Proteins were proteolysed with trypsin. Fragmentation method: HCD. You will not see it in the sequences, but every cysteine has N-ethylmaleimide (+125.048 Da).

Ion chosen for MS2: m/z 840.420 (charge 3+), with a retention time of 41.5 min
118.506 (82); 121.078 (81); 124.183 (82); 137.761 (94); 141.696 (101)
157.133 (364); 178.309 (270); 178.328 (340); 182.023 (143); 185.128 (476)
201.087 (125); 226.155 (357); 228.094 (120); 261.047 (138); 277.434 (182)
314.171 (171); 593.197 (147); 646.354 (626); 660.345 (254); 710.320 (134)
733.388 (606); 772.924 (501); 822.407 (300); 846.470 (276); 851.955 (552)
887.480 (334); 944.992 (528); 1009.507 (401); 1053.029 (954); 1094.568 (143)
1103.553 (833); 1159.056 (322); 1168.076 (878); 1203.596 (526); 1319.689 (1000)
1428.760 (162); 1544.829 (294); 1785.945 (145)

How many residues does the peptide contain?
Number of residues: 25.

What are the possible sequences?
LAETSEDASAPKPTSSTLSPSSSIR 0.99

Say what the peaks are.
{"157.133": "a2", "185.128": "b2", "201.087": "AE internal", "226.155": "PK internal", "314.171": "b3", "646.354": "y6", "660.345": "y13^2", "733.388": "y7", "772.924": "y15^2", "846.470": "y8", "851.955": "y17^2", "887.480": "y18^2", "944.992": "y19^2", "1009.507": "y20^2", "1053.029": "y21^2", "1103.553": "y22^2", "1159.056": "y23-18^2", "1168.076": "y23^2", "1203.596": "y24^2", "1319.689": "y13", "1544.829": "y15"}

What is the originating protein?
Uncharacterized protein (AAT19DRAFT_16842, A0A2T0A4H2, Rhodotorula toruloides), residues 796 to 820.

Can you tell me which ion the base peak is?
The ion at m/z 1319.689 is y13, corresponding to the last 13 residues (PTSSTLSPSSSIR), charge 1+.

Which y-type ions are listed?
y6, y7, y8, y13, y15, y17, y18, y19, y20, y21, y22, y23 and y24.

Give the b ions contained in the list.
b2 and b3.